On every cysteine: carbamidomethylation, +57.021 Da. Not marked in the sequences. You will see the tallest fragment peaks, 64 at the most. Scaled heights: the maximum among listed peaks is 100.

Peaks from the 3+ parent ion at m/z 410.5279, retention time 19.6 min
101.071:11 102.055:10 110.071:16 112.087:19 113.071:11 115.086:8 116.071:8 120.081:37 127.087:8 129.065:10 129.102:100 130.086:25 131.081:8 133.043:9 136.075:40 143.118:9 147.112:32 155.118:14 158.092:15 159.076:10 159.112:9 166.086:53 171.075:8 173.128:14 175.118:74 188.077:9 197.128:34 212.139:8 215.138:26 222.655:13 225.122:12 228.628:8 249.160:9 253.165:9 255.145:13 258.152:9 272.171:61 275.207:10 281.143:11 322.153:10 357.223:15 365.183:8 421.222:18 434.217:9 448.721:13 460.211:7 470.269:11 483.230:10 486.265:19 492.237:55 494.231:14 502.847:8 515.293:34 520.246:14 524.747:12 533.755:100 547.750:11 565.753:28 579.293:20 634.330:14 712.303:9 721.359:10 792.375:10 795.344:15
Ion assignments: {"imm R-NH3": 112.087, "imm Y": 136.075, "y1-NH3": 158.092, "y1": 175.118, "y2-NH3": 255.145, "y2": 272.171, "y6^2+": 448.721, "y7-H2O^2+": 483.230, "y7^2+": 492.237, "int(SSYR)": 494.231, "y8-CH4SO^2+": 533.755, "y8^2+": 565.753, "y5-NH3": 792.375}
Hits:
1) VM[+15.9949]SSYRW[+31.9898]PR [probable]
Matched intensity: 36%
Observed mass: 1228.562 Da

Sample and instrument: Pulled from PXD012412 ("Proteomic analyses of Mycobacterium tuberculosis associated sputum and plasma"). Species in the dataset: Mycobacterium tuberculosis and Homo sapiens. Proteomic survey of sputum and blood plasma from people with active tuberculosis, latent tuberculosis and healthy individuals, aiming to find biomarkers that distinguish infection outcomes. Sample details: extract: FASP tryptic digest. Protease for the digest: trypsin. Run on Q Exactive, fragmented with HCD.